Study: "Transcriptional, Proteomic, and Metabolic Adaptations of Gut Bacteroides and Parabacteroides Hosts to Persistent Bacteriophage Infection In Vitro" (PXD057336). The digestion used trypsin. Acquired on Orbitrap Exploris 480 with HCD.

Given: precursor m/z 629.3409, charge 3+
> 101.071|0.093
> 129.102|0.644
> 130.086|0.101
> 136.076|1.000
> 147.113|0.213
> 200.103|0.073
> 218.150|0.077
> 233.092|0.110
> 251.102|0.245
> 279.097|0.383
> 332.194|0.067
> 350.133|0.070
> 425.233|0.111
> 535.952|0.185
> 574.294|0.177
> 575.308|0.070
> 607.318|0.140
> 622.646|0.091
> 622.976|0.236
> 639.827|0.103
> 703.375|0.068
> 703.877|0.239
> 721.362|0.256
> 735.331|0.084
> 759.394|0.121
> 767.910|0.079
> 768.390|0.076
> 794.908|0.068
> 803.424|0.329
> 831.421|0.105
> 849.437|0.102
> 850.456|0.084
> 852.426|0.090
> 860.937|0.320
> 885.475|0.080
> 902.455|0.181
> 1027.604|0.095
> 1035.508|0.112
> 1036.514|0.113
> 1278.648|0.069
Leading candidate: KAVAGAATQSVADQEAIQK
Conf.: 0.60
Interpreted peaks: {"imm(Q)": 101.071, "y1-H2O": 129.102, "y1-NH3": 130.086, "y1": 147.113, "y14-H2O(2+)": 721.362, "y7": 831.421, "b10": 885.475, "y8": 902.455}